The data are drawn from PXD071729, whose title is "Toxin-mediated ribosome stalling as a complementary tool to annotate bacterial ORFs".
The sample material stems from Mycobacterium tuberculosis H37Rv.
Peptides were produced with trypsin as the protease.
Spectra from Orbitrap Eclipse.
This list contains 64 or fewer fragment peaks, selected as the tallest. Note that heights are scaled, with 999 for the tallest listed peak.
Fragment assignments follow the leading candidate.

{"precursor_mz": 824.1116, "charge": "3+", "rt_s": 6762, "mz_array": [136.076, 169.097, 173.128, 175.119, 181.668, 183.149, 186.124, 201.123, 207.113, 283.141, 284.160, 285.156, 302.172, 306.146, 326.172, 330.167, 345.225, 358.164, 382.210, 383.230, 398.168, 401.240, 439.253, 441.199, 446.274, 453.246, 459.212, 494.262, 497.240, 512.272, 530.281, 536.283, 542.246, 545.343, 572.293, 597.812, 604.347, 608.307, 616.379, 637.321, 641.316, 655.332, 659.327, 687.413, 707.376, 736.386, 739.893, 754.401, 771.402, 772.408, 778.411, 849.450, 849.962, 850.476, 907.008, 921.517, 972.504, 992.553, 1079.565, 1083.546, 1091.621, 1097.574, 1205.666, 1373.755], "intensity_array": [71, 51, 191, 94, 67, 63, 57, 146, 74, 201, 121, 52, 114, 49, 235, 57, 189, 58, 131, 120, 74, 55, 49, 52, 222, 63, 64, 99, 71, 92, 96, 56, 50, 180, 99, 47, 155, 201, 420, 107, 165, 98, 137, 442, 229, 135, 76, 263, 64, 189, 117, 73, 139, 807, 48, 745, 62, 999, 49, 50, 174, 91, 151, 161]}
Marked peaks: 175.119: y1 +R, 345.225: y3 +GL, 446.274: y4 +T, 545.343: y5 +V, 616.379: y6 +A, 687.413: y7 +A, 850.476: y8 +Y, 921.517: y9 +A, 992.553: y10 +A, 1091.621: y11 +V, 1205.666: y12 +N, 1373.755: y14 +PA, 849.962: y17²⁺ +PID, 201.123: b2 +TV, 302.172: b3 +T, 401.240: b4 +V, 530.281: b5 +E, 659.327: b6 +E, 772.408: b7 +L, 1097.574: b10 +PID, 736.386: y15-NH3²⁺, 284.160: b3-H2O, 383.230: b4-H2O, 512.272: b5-H2O, 641.316: b6-H2O, 754.401: b7-H2O, 1079.565: b10-H2O, 173.128: a2, 169.097: internal PA, 283.141: internal PAN, 285.156: internal ANV, 306.146: internal AAY, 326.172: internal PID, 330.167: internal TVE, 358.164: internal VEE, 382.210: internal PANV, 398.168: internal DPAN, 439.253: internal LPID, 453.246: internal PANVA, 459.212: internal TVEE, 494.262: internal PIDPA, 608.307: internal PIDPAN, 136.076: Y immonium
Proposed peptides: {"TVTVEELPIDPANVAAYAAVTGLR": 0.99}
PTMs: none
Precursor mass error: +0.6 ppm
Backbone bonds with an ion: 18 of 23
Taxon: Mycobacterium tuberculosis